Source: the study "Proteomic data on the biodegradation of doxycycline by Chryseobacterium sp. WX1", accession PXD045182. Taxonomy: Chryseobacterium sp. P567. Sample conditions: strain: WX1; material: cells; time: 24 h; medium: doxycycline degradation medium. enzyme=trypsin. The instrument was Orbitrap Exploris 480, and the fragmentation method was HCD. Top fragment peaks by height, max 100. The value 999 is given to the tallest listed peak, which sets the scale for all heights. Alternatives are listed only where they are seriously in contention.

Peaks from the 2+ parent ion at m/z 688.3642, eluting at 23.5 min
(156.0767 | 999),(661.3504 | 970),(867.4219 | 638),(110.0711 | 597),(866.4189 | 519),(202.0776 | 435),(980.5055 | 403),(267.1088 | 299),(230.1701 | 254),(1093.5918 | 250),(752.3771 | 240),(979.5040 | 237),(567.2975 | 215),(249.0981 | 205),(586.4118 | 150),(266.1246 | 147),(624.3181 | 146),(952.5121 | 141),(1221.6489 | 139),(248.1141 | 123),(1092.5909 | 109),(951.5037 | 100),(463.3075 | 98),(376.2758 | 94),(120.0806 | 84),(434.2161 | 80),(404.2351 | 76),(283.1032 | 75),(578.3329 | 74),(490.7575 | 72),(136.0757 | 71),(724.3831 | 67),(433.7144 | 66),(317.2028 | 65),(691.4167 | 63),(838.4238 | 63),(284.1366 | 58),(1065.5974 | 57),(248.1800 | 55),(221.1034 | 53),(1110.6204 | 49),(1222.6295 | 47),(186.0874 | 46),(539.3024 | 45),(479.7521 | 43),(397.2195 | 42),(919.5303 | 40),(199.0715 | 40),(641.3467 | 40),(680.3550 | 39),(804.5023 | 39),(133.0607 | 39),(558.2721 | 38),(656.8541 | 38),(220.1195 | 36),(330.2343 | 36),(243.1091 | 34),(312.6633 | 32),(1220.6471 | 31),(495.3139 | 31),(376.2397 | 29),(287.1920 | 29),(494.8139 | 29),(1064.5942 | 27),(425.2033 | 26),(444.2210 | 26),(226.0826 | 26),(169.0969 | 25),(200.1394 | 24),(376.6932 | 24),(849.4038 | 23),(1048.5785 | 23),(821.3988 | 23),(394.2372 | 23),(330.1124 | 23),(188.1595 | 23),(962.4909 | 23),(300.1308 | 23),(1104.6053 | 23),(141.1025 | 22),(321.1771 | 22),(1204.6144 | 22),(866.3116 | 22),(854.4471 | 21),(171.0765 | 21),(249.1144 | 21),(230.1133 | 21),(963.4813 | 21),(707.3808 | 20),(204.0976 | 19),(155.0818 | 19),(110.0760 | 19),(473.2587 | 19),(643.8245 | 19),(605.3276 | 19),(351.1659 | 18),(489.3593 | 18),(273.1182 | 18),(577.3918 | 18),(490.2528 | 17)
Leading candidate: (tmt)-SSYGQNLLQH
Match probability: 0.99
Alternatives: none close
Molecular formula: C57[13C]4H95N16[15N]O19
Calculated mass: 1374.7095 Da
Share of listed intensity explained: 43%
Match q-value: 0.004
Peptide ends: one end was not made by the enzyme
Stretches of unproven order: none
Fragment assignments: 156.0767 -> y1; 110.0711 -> imm(H); 866.4189 -> b6; 267.1088 -> y2-NH3; 230.1701 -> whole tag; 752.3771 -> b5; 979.5040 -> b7; 567.2975 -> b3; 266.1246 -> y2-H2O; 624.3181 -> b4; 1092.5909 -> b8; 951.5037 -> a7; 404.2351 -> b2; 136.0757 -> imm(Y); 724.3831 -> a5; 317.2028 -> b1; 838.4238 -> a6; 284.1366 -> y2; 539.3024 -> a3; 397.2195 -> y3; 1220.6471 -> b9; 376.2397 -> a2; 1064.5942 -> a8; 300.1308 -> int. GQN